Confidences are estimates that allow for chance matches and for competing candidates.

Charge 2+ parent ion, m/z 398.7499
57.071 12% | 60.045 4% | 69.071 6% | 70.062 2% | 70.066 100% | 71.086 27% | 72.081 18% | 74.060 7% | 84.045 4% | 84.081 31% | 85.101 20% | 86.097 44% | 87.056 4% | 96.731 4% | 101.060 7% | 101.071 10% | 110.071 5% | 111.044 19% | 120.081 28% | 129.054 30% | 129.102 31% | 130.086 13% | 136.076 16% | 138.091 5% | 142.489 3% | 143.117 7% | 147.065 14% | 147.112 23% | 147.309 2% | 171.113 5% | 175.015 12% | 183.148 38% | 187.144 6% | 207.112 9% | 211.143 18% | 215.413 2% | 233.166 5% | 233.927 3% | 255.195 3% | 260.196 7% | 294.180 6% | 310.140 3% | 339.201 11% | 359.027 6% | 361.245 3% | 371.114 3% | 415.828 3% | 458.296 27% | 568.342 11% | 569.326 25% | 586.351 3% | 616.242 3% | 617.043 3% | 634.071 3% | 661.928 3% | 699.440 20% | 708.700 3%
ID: PLQPTLK
Confidence: 0.99
Runners-up: nothing close
Mods: none | Calculated mass: 795.4854 Da | Mass error: -0.2 ppm | Explained intensity: 58% | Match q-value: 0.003 | Protein's organism: Flavobacterium johnsoniae | Residues whose order the peaks leave open: none
Peaks accounted for:
57.071 12% unassigned | 60.045 4% unassigned | 69.071 6% unassigned | 70.062 2% unassigned | 70.066 100% imm P | 71.086 27% unassigned | 72.081 18% unassigned | 74.060 7% imm T | 84.045 4% imm Q-17 | 84.081 31% imm K-17 | 85.101 20% unassigned | 86.097 44% imm L/I | 87.056 4% unassigned | 96.731 4% unassigned | 101.060 7% unassigned | 101.071 10% imm Q | 110.071 5% unassigned | 111.044 19% unassigned | 120.081 28% unassigned | 129.054 30% unassigned | 129.102 31% y1-18 | 130.086 13% y1-17 | 136.076 16% unassigned | 138.091 5% unassigned | 142.489 3% unassigned | 143.117 7% unassigned | 147.065 14% unassigned | 147.112 23% y1 | 147.309 2% unassigned | 171.113 5% unassigned | 175.015 12% unassigned | 183.148 38% a2 | 187.144 6% unassigned | 207.112 9% unassigned | 211.143 18% b2 | 215.413 2% unassigned | 233.166 5% unassigned | 233.927 3% unassigned | 255.195 3% unassigned | 260.196 7% y2 | 294.180 6% unassigned | 310.140 3% unassigned | 339.201 11% b3 | 359.027 6% unassigned | 361.245 3% y3 | 371.114 3% unassigned | 415.828 3% unassigned | 458.296 27% y4 | 568.342 11% y5-18 | 569.326 25% y5-17 | 586.351 3% y5 | 616.242 3% unassigned | 617.043 3% unassigned | 634.071 3% unassigned | 661.928 3% unassigned | 699.440 20% y6 | 708.700 3% unassigned

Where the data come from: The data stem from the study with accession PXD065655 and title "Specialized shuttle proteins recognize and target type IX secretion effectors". Biological source: Flavobacterium johnsoniae. Conditions of this sample: strain: CJ1827 (streptomycin-resistant derivative of ATCC 17061); material: cell lysate; medium: Casitone Yeast Extract (CYE); extract: anti-GFP co-immunoprecipitation after DSSO cross-linking. Proteins were proteolysed with trypsin. The instrument in this experiment was Q Exactive Plus. The software merged each recognised isotope cluster into one peak at charge 1.